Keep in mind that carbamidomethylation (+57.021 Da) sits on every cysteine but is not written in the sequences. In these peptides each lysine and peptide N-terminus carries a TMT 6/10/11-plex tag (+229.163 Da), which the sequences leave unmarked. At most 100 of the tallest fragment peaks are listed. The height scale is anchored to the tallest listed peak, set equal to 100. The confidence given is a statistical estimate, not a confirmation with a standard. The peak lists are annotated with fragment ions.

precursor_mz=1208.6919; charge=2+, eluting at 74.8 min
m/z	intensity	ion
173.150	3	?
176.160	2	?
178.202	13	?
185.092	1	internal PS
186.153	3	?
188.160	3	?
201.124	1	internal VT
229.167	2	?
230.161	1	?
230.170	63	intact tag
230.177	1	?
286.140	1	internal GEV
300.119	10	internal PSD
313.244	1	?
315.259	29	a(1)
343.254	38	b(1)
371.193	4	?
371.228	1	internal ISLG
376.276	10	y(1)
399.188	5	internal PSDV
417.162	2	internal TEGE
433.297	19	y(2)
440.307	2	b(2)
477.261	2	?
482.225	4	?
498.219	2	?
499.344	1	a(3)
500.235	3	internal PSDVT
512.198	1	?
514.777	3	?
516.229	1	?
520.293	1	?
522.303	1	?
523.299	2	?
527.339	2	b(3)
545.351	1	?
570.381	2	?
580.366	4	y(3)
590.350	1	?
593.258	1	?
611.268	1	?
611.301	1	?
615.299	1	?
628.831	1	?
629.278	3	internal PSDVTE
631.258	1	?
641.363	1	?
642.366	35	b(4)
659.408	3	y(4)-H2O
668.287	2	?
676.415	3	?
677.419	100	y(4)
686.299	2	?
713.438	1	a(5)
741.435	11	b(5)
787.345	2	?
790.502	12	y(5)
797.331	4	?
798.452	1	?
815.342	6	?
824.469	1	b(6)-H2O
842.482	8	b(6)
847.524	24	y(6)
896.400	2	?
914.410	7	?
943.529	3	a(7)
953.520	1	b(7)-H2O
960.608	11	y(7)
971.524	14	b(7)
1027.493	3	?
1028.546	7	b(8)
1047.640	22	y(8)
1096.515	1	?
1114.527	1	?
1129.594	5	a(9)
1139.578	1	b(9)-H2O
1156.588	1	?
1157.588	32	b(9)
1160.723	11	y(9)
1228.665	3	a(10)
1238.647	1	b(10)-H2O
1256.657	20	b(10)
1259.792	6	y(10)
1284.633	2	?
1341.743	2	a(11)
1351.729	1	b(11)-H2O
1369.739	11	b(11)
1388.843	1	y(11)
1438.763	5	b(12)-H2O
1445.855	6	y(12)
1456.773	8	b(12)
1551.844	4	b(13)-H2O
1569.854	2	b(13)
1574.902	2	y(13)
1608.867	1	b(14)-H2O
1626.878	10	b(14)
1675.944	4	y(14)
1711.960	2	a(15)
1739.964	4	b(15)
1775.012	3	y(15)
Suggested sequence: LPSDVTEGEVISLGLPFGK, probability 99%
Formula: C105[13C]8H184N22[15N]2O33; Explained intensity: 85%; Backbone bonds with an ion: 18 of 18; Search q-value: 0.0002; Protein match: Polypyrimidine tract-binding protein 1 (Ptbp1, P17225); Location: 65-83; Protein's organism: Mus musculus; Precursor neutral mass: 2415.369 Da; Stretches of unproven order: none

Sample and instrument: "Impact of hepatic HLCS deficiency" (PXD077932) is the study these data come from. This one is from Mus musculus. Conditions of this sample: run type: fraction series; material: liver; genotype: Hlcs floxed; time: 24 h fasted; tmt mix: eGFP-injected control and iCre-injected Hlcs liver knockout; fraction: 10. Peptides were generated by digestion with trypsin. Which instrument and fragmentation? Orbitrap Fusion Lumos and HCD.